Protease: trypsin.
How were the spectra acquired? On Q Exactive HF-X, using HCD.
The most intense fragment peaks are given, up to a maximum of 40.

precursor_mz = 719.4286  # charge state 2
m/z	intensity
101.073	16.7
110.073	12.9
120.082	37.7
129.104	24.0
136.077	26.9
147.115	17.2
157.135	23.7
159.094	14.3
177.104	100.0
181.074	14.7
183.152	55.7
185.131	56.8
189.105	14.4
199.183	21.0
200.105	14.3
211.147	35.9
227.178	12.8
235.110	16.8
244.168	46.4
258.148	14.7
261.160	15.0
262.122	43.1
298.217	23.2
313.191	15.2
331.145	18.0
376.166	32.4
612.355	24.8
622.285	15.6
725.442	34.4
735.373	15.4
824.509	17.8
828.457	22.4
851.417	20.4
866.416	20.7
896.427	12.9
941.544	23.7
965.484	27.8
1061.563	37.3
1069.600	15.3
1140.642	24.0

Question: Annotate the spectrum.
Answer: y1 +K at 147.115 | y2 +P at 244.168 | y8 at 828.457 | y9 +I at 941.544 | y10 +Q at 1069.600 | y11 +A at 1140.642 | b2 +IA at 185.131 | b3 +I at 298.217 | y1-H2O at 129.104 | a2 at 157.135 | int IAQ at 313.191 | imm Q at 101.073

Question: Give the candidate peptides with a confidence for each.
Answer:
* IAIAQIDIALGDPK (almost certain)

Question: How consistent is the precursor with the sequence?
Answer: The error is +13.0 ppm, given a calculated m/z of 719.4192.

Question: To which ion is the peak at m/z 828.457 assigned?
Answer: At m/z 828.457: y8, corresponding to the last 8 residues (DIALGDPK), charge 1+.

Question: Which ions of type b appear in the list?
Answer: b2 and b3.